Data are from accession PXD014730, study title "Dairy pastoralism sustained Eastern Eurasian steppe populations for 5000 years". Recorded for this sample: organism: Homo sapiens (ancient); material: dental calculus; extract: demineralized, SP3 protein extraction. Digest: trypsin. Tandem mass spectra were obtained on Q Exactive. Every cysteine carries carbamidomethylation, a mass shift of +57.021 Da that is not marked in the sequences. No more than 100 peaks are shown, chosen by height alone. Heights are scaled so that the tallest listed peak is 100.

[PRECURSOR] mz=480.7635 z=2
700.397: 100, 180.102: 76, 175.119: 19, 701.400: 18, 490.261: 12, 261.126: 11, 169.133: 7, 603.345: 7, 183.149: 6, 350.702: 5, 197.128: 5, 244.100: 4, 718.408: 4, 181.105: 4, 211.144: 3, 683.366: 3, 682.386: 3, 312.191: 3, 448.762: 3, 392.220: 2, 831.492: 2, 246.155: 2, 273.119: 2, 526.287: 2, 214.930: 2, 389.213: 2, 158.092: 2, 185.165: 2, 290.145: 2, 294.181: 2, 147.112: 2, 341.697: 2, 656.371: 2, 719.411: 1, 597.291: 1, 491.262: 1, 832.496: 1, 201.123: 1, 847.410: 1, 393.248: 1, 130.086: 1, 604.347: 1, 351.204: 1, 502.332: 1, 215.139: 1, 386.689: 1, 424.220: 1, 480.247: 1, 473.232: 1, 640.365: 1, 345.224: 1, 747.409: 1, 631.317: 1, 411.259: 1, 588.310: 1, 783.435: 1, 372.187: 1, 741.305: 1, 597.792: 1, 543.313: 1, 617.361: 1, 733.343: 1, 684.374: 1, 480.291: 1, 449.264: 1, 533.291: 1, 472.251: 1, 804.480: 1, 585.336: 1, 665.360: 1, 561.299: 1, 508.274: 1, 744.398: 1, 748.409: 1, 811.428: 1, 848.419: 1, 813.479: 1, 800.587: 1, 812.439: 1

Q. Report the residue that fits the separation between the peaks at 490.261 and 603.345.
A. They sit 113.084 apart, and that matches leucine or isoleucine (L/I) (residue mass 113.084).

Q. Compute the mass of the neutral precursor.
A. Using (m/z − 1.00728) × 2, the mass is 959.512 Da.

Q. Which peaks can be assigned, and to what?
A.
- 158.09: y_1-NH3
- 175.12: y_1
- 183.15: internal PL-CO
- 197.13: b_2-CH4SO
- 201.12: internal TV
- 211.14: internal PL
- 215.14: internal LT
- 261.13: b_2
- 273.12: y_2-NH3
- 290.15: y_2
- 294.18: b_3-CH4SO
- 312.19: internal PLT
- 341.70: y_6-H2O²⁺
- 350.70: y_6²⁺
- 351.20: y_6²⁺ isotope
- 372.19: y_3-NH3
- 389.21: y_3
- 392.22: y_7-CH4SO²⁺
- 411.26: internal PLTV
- 424.22: y_7²⁺
- 448.76: parent-CH4SO²⁺
- 449.26: parent-CH4SO²⁺ isotope
- 472.25: parent-NH3²⁺
- 473.23: y_4-NH3
- 490.26: y_4
- 491.26: y_4 isotope
- 526.29: internal PLTVD
- 585.34: y_5-H2O
- 603.35: y_5
- 604.35: y_5 isotope
- 682.39: y_6-H2O
- 683.37: y_6-NH3
- 684.37: y_6-NH3 isotope
- 700.40: y_6
- 701.40: y_6 isotope
- 783.44: y_7-CH4SO

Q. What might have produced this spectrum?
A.
  LM(ox)PLTVDR [99%]

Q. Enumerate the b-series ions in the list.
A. b2.

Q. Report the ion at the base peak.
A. The signal at m/z 700.397 corresponds to y_6, namely the last 6 residues (PLTVDR), charge 1+.